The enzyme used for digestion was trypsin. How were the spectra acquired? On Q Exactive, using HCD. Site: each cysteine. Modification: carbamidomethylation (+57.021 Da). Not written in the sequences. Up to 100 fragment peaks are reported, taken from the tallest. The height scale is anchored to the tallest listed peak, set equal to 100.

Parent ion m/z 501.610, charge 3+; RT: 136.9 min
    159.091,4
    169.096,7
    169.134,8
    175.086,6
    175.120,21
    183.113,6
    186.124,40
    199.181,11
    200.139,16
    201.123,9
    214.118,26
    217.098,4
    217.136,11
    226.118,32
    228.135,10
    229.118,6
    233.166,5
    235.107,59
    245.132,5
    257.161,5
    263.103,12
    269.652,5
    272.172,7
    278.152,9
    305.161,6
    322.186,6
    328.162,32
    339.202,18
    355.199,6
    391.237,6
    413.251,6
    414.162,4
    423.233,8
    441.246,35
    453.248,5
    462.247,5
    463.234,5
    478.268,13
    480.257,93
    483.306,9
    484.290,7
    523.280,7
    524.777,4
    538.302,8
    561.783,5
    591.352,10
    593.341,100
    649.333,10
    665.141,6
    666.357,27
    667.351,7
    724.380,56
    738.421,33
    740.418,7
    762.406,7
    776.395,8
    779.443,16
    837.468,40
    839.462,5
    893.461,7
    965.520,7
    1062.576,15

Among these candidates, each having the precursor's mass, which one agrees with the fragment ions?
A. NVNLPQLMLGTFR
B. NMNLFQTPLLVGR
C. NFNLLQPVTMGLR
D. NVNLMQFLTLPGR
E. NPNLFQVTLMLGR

Answer A: NVNLPQLMLGTFR.

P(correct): 99%
Labelled peaks:
mz,ion
175.120,y1
186.124,a2
200.139,internal NL-28
214.118,b2
217.136,internal LM-28
226.118,internal PQ
228.135,internal NL
245.132,internal LM
305.161,y2-17
322.186,y2
328.162,b3
339.202,internal LPQ
413.251,a4
423.233,y3
441.246,b4
453.248,internal NLPQ
462.247,y4-18
463.234,y4-17
480.257,y4
523.280,y9-17^2
538.302,b5
593.341,y5
649.333,b6-17
666.357,b6
724.380,y6
762.406,b7-17
779.443,b7
837.468,y7
893.461,b8-17
965.520,y8
1062.576,y9
Likely also present: DFFLSLMK (2+, m/z 500.76): b2 263.103, y2 278.152, y3 391.237, y4 478.268, y5 591.352, y6 738.421